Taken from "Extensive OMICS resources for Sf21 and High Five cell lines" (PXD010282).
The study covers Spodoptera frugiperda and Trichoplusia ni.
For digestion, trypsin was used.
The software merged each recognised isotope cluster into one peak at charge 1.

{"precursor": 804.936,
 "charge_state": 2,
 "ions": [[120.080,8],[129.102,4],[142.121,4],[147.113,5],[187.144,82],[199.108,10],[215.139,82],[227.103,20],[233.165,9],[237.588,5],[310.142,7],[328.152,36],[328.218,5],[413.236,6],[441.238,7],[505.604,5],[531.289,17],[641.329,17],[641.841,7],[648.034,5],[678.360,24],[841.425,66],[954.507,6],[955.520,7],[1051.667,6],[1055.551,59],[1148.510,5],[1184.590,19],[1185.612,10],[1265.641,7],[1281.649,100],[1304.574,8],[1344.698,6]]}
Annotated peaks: 147.113 y1 +K, 531.289 y5, 678.360 y6 +F, 841.425 y7 +Y, 954.507 y8 +I, 1055.551 y9 +T, 1184.590 y10 +E, 1281.649 y11 +P, 641.329 y11^2+, 215.139 b2 +TL, 328.218 b3 +L, 129.102 y1-H2O, 187.144 a2, 199.108 PE-CO internal, 227.103 PE internal, 310.142 PET-H2O internal, 328.152 PET internal, 120.080 imm. F
First choice: TLLPETIYFGNNVK, probability 99%
Mods: none; Formula: C75H117N17O22; Monoisotopic mass: 1607.8559 Da; Matched intensity: 85%; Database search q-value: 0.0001; Observed mass: 1607.857 Da